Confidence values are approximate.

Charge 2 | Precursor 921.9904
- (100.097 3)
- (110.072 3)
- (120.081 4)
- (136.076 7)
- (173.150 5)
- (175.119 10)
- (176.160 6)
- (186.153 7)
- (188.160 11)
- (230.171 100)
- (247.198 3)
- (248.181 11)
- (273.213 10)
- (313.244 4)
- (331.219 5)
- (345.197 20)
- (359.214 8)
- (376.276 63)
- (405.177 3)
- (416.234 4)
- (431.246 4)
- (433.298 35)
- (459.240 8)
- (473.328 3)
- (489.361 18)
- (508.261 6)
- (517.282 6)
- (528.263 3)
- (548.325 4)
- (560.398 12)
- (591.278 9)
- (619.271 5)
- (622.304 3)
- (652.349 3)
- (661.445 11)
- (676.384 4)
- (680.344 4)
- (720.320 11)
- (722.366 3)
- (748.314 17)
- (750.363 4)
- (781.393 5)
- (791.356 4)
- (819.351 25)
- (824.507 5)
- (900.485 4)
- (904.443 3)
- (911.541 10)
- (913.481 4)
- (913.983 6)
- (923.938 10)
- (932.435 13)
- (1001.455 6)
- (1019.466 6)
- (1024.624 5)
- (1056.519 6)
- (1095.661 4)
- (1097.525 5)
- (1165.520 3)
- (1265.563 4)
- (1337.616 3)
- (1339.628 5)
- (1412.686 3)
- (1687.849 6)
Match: (+229.16)-DNC(+57.02)EALSYTAIK(+229.16)
Chance of being right: 99%
Next best: none found
Elemental formula: C74[13C]8H133N17[15N]2O26S; Calculated mass: 1841.9599 Da; From protein: Titin (Ttn, A2ASS6); Residues: 29893-29904; Specificity: one end was not made by the enzyme; Residues the ladder does not order: none
What each peak is:
imm. Y: 136.08
cleaved tag: 230.17
b1: 345.20
y1: 376.28
a2: 431.25
b2: 459.24
y2: 489.36
y3: 560.40
a3: 591.28
b3: 619.27
y4: 661.45
a4: 720.32
b4: 748.31
a5: 791.36
b5: 819.35
y5: 824.51
a6: 904.44
y6: 911.54
precursor-NH3²⁺: 913.48
precursor-NH3²⁺+i: 913.98
b6: 932.44
b7-H2O: 1001.46
b7: 1019.47
y7: 1024.62
y8: 1095.66
b9-H2O: 1265.56

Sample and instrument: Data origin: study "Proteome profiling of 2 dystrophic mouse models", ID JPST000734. The biological source of the sample is Mus musculus. Recorded for this sample: strain: C57BL/6 background; material: tibialis anterior muscle; health: mixed: healthy and Duchenne muscular dystrophy models; time: 16 weeks of age; multiplexed genotypes: wild type, mdx, mdx52 (3 mice each); fraction: IEF fraction 35. For digestion, trypsin was used. These are HCD spectra acquired on Q Exactive.